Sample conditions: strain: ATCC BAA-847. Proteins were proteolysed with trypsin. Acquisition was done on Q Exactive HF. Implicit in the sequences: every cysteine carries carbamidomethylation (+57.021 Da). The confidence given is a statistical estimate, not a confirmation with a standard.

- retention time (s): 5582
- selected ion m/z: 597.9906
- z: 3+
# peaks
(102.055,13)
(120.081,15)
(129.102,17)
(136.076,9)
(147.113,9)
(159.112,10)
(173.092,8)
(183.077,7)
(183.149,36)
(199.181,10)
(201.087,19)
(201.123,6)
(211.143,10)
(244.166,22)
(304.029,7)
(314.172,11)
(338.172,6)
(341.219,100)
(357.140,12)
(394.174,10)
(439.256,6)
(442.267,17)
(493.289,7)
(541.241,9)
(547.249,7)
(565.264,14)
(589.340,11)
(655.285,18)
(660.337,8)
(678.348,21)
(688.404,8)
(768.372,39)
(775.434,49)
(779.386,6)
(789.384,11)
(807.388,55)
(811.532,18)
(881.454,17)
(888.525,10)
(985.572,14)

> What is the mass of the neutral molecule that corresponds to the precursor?
By the relation M = (m/z − 1.00728) × 3, M is 1790.950 Da.

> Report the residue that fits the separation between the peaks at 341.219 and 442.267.
A difference of 101.048 is observed; it matches threonine (T), residue mass 101.048.

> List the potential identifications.
KYEGSLEPISVFTPPK, 0.99

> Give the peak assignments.
imm(E) (102.06), imm(F) (120.08), y1-H2O (129.10), imm(Y) (136.08), y1 (147.11), int PI-CO (183.15), int SL (201.12), int PI (211.14), y2 (244.17), y3 (341.22), y4 (442.27), y9^2 (493.29), b5-H2O (547.25), b5 (565.26), y5 (589.34), b6-H2O (660.34), b6 (678.35), y6 (688.40), y7 (775.43), b7-H2O (789.38), b7 (807.39), y8 (888.53), y9 (985.57)

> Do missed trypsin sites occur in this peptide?
Missed cleavage count: 1; located after K1.

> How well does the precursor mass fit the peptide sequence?
The computed m/z is 597.9891; the error is therefore +2.5 ppm.